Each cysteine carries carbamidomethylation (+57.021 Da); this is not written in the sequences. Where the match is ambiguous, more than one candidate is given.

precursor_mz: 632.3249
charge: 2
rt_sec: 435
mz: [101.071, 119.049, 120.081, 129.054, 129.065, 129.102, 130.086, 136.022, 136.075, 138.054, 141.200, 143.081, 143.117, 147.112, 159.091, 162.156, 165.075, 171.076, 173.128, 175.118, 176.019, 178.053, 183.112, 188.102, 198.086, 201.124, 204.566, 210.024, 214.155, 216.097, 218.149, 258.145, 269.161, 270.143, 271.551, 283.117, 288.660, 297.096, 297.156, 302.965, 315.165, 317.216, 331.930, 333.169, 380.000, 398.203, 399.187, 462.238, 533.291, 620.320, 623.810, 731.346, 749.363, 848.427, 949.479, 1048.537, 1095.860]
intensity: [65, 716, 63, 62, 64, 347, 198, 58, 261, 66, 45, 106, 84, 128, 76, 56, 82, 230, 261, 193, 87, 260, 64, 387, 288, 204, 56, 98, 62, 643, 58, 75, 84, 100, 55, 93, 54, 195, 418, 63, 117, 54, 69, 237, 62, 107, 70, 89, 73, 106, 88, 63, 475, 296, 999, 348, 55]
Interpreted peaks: 147.11: y1 +K; 218.15: y2 +A; 317.22: y3 +V; 533.29: y5 +SQ[Deamidated]; 620.32: y6 +S; 749.36: y7 +E; 848.43: y8 +V; 949.48: y9 +T; 1048.54: y10 +V; 216.10: b2 +NT; 315.17: b3 +V; 731.35: b7; 129.10: y1-18; 130.09: y1-17; 201.12: y2-17; 198.09: b2-18; 297.16: b3-18; 398.20: b4-18; 399.19: b4-17; 188.10: a2; 623.81: parent-17^2
Peptide matches:
1) NTVTVESSQ[Deamidated]VAK - 0.95
Mods: deamidation on Q9
Molecular formula: C52H90N14O22
Calculated monoisotopic mass: 1262.6354 Da
Precursor error: -0.1 ppm
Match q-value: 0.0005
Protein: Large ribosomal subunit protein eL27 (rpl27, Q55BE6)
Residues: 103-114
Precursor neutral mass: 1262.635 Da
Order not fixed by the main ion series: N1-T2, S8-Q9

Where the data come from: Species in the dataset: Dictyostelium discoideum and Salmonella enterica subsp. enterica serovar Typhimurium str. 14028S. Sample details: fraction: gel slice 1. Enzymatic digestion was performed using trypsin. Instrument: Q Exactive (fragmentation by HCD).